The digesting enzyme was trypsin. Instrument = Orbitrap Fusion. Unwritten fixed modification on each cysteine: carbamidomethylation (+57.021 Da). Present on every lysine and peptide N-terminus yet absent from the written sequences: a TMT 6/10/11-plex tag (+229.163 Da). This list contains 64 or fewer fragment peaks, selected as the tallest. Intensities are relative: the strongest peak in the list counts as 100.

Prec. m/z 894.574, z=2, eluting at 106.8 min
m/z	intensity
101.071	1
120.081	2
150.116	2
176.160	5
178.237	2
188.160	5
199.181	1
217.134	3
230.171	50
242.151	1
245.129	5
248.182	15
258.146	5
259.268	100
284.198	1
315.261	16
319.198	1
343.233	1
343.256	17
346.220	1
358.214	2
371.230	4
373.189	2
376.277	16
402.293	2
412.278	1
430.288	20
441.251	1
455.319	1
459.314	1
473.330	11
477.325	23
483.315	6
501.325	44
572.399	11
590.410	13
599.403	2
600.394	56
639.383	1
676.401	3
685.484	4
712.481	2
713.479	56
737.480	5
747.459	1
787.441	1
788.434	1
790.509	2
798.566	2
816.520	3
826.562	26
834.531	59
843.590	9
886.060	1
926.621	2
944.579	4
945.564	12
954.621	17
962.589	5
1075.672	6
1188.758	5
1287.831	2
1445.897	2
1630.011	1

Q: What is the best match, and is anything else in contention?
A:
1. ISAVLLQPFLTK 99%

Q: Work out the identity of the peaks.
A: 101.071 -> imm. Q, 120.081 -> imm. F, 217.134 -> internal-PF-CO, 230.171 -> tag ion, 242.151 -> internal-LQ, 245.129 -> internal-PF, 258.146 -> internal-SAV, 284.198 -> internal-AVL, 315.261 -> a1, 343.256 -> b1, 358.214 -> internal-PFL, 371.230 -> internal-SAVL, 373.189 -> internal-QPF, 376.277 -> y1, 402.293 -> a2, 412.278 -> b2-H2O, 430.288 -> b2, 459.314 -> y2-H2O, 473.330 -> a3, 477.325 -> y2, 483.315 -> b3-H2O, 501.325 -> b3, 572.399 -> y3-H2O, 590.410 -> y3, 600.394 -> b4, 685.484 -> a5, 713.479 -> b5, 737.480 -> y4, 798.566 -> a6, 816.520 -> y5-H2O, 826.562 -> b6, 834.531 -> y5, 886.060 -> parent-NH3++, 926.621 -> a7, 944.579 -> y6-H2O, 945.564 -> y6-NH3, 954.621 -> b7, 962.589 -> y6, 1075.672 -> y7, 1188.758 -> y8, 1287.831 -> y9, 1445.897 -> y11

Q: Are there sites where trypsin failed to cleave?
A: No missed sites.

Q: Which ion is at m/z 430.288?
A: m/z 430.288 corresponds to b2, i.e. the first 2 residues (IS), charge 1+.

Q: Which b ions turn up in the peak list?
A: b1, b2, b3, b4, b5, b6 and b7.

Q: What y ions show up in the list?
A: y1, y2, y3, y4, y5, y6, y7, y8, y9 and y11.